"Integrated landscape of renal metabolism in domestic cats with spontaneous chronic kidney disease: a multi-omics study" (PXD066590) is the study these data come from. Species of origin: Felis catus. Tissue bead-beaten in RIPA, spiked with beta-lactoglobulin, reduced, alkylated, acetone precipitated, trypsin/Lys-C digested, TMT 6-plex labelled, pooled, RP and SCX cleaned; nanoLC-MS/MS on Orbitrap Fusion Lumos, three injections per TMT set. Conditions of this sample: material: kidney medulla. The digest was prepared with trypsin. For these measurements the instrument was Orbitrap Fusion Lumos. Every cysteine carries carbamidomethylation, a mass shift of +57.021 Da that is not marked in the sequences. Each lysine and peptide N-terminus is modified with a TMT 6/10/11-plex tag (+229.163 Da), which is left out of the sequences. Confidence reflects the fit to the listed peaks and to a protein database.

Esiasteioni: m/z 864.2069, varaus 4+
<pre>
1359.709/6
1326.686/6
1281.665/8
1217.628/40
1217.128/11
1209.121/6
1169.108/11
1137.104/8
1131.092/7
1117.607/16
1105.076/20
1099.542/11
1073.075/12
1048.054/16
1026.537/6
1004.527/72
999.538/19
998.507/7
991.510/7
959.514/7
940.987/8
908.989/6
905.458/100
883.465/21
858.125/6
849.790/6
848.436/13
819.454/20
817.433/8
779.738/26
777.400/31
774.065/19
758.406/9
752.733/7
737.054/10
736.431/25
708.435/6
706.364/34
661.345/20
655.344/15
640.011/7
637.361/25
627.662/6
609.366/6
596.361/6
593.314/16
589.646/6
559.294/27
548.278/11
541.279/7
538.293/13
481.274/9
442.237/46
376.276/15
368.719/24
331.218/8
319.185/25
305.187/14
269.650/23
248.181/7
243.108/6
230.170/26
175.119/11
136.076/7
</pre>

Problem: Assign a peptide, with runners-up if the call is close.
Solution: NHGVVM[+15.9949]PDANKENTLNQLVGAAFGAAGQR
Confidence: 99%

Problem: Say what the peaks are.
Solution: y1 (175.119); y6 (559.294); y7 (706.364); y8 (777.400); y9 (848.436); y10 (905.458); y11 (1004.527); y12 (1117.607); y14 (1359.709); b2 (481.274); b3 (538.293); b3^2 (269.650); b4 (637.361); b4^2 (319.185); b5 (736.431); b5^2 (368.719); b6 (883.465); b6^2 (442.237); b8^2 (548.278); b12^3 (589.646); b13^2 (940.987); b13^3 (627.662); b14^2 (991.510); b14^3 (661.345); b15^2 (1048.054); b16^2 (1105.076); b16^3 (737.054); b17^2 (1169.108); b17^3 (779.738); b18^3 (817.433); b18-17^2 (1217.128); a4 (609.366); a5 (708.435); int. NQ (243.108); tag ion (230.170)

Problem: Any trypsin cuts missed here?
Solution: Yes: after K11 (1 in all).

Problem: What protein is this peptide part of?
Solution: methylmalonate-semialdehyde dehydrogenase (CoA acylating) (ALDH6A1, A0ABI8AAA9), residues 323 to 351.

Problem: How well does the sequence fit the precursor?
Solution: With a calculated m/z of 864.2070, the error comes to -0.1 ppm.

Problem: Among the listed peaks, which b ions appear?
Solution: b2, b3, b4, b5, b6, b8, b12, b13, b14, b15, b16, b17 and b18.